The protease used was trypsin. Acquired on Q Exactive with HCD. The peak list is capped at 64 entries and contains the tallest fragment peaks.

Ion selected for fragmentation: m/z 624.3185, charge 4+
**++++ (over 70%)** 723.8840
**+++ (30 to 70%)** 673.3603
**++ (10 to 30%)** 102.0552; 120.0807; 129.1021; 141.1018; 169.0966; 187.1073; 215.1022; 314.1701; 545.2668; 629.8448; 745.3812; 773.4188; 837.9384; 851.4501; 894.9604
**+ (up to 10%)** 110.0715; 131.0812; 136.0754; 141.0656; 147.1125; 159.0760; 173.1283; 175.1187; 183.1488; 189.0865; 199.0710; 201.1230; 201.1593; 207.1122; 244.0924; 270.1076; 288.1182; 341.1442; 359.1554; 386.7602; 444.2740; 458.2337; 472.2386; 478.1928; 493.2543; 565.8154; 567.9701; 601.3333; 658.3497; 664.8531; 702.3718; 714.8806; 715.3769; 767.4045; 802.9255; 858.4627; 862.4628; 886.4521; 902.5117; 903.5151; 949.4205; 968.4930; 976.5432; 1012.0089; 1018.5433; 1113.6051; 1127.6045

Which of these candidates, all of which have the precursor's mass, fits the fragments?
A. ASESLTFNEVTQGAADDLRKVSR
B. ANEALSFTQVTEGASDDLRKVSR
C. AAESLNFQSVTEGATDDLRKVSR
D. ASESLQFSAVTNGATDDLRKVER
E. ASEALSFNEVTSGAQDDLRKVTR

The peptide is ASEALSFNEVTSGAQDDLRKVTR (E).

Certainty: 0.99
Annotated peaks: 102.0552 imm. E, 120.0807 imm. F, 131.0812 a2, 141.0656 b2-H2O, 159.0760 b2, 173.1283 int(LS-CO), 175.1187 y1, 189.0865 int(TS), 201.1230 int(LS), 244.0924 int(NE), 270.1076 b3-H2O, 288.1182 b3, 314.1701 int(EAL), 341.1442 b4-H2O, 359.1554 b4, 386.7602 y6 2+, 444.2740 y7 2+, 472.2386 b5, 478.1928 int(SFNE), 565.8154 y9 2+, 601.3333 y10 2+, 629.8448 y11 2+, 664.8531 y12-NH3 2+, 673.3603 y12 2+, 714.8806 y13-H2O 2+, 715.3769 y13-NH3 2+, 723.8840 y13 2+, 773.4188 y14 2+, 837.9384 y15 2+, 886.4521 y16-NH3 2+, 894.9604 y16 2+, 949.4205 b9, 968.4930 y17 2+, 1012.0089 y18 2+, 1113.6051 y9-NH3